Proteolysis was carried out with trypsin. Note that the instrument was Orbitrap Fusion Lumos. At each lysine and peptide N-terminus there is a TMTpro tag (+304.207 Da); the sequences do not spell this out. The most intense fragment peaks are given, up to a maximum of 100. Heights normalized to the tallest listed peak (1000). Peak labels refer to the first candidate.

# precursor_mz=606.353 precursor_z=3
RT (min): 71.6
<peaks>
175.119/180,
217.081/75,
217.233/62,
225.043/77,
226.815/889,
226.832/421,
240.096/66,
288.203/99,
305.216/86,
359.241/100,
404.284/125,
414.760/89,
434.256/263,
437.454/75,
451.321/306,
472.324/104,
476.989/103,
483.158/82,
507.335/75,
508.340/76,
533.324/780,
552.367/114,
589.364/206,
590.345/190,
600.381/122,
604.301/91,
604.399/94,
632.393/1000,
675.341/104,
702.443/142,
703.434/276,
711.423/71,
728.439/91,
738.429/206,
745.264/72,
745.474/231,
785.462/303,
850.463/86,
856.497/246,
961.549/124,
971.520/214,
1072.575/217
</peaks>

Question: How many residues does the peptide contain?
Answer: It has 14 residues.

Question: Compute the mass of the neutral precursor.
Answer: 1816.037 Da. Working: subtract the proton mass 1.00728 from the m/z, then multiply by 3.

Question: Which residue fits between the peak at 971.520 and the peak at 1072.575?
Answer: Delta = 101.055; match: threonine (T) (residue mass 101.048).

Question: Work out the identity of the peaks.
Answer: y1 = 175.119 | y2 = 288.203 | y3 = 359.241 | y4 = 472.324 | y5 = 600.381 | y6 = 728.439 | y7 = 785.462 | y8 = 856.497 | y9 = 971.520 | y10 = 1072.575 | b1 = 434.256 | b2 = 533.324 | b3 = 632.393 | b4 = 745.474 | b6 = 961.549 | a3 = 604.399 | internal TD = 217.081 | tag ion = 305.216

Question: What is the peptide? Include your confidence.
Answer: EVVLTDAGQQLALR
Reliability: very strong, 99%
Likely co-fragmented peptide: VANLEAQLAEAQTR (3+, m/z 606.67): b3 = 589.364 | y5 = 604.301 | y6 = 675.341 | b4 = 702.443